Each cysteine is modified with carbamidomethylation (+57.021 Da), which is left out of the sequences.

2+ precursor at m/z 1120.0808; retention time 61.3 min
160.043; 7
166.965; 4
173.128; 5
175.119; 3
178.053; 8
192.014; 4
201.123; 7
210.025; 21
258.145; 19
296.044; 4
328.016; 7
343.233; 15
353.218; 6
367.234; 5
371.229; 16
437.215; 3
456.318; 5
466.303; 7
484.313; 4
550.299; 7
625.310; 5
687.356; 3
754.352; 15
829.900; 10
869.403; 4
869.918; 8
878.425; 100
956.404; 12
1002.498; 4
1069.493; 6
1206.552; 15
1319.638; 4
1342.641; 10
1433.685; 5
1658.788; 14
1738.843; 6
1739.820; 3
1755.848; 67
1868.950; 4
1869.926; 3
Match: TVGLLPPQNIHISDEWYTR (99%)
PTMs: none; Molecular formula: C102H155N27O30; Theoretical neutral mass: 2238.1433 Da; Matched intensity: 79%; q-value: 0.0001; Source protein: Collagen alpha-1(XII) chain (COL12A1, Q99715); Species: Homo sapiens; Observed mass: 2238.147 Da; Stretches of unproven order: T1-V2, P7-Q8, S13-D14, W16-T18
Peaks accounted for: 175.12 = y1 | 625.31 = y4 | 754.35 = y5 | 956.40 = y7 | 1069.49 = y8 | 1206.55 = y9 | 1319.64 = y10 | 1433.69 = y11 | 1658.79 = y13 | 829.90 = y13++ | 1755.85 = y14 | 878.43 = y14++ | 201.12 = b2 | 258.15 = b3 | 371.23 = b4 | 484.31 = b5 | 869.92 = y14-NH3++ | 353.22 = b4-H2O | 466.30 = b5-H2O | 173.13 = a2 | 343.23 = a4 | 456.32 = a5 | 437.22 = int. PPQN | 550.30 = int. PPQNI | 687.36 = int. PPQNIH

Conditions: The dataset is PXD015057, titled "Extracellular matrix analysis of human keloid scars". Species: Homo sapiens. Experimental condition: material: dermis (de-epithelialized skin); extract: 0.5 M sodium chloride (loosely bound ECM fraction). The protein sample was treated with trypsin for digestion. The instrument in this experiment was Q Exactive.